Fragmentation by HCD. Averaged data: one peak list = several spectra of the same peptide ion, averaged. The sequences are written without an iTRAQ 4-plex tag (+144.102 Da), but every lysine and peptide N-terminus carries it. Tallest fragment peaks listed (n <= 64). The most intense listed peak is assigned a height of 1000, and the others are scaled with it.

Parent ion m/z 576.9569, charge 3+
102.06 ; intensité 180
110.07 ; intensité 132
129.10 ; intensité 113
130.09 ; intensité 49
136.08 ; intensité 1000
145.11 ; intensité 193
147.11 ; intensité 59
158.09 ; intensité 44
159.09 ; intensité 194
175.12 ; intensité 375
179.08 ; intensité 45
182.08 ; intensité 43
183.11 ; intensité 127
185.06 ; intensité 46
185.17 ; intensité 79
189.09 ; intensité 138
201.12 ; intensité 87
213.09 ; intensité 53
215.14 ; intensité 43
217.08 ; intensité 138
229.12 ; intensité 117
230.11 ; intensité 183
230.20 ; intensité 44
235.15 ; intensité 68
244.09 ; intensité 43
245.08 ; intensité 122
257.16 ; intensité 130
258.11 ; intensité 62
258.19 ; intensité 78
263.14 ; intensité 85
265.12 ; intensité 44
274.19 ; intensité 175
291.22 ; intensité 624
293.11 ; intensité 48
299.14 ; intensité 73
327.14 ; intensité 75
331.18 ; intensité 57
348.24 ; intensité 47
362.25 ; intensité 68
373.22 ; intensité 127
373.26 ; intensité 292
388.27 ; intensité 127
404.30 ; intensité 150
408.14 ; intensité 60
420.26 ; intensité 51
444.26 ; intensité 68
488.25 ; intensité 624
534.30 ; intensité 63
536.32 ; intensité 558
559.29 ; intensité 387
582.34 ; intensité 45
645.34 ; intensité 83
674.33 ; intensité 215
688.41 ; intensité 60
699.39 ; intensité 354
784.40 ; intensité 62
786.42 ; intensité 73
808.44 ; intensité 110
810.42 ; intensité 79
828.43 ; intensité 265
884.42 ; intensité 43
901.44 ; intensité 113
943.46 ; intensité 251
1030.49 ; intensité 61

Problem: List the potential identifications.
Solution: {"LDDANLDEYYVVR": "99%"}

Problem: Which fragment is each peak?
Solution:
102.06	immonium E
136.08	immonium Y
145.11	tag ion
158.09	y1-17
175.12	y1
201.12	int. LD-28
217.08	int. DE-28
229.12	int. LD
230.20	a1
235.15	int. YV-28
245.08	int. DE
257.16	y2-17
258.19	b1
263.14	int. YV
265.12	int. EY-28
274.19	y2
293.11	int. EY
299.14	int. YY-28
327.14	int. YY
373.22	b2
373.26	y3
408.14	int. DEY
488.25	b3
536.32	y4
559.29	b4
699.39	y5
786.42	b6
810.42	y6-18
828.43	y6
884.42	b7-17
901.44	b7
943.46	y7
1030.49	b8

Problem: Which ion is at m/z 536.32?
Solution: What appears at m/z 536.32 is y4, namely the last 4 residues (YVVR), charge 1+.

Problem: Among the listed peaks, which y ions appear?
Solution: y1, y2, y3, y4, y5, y6 and y7.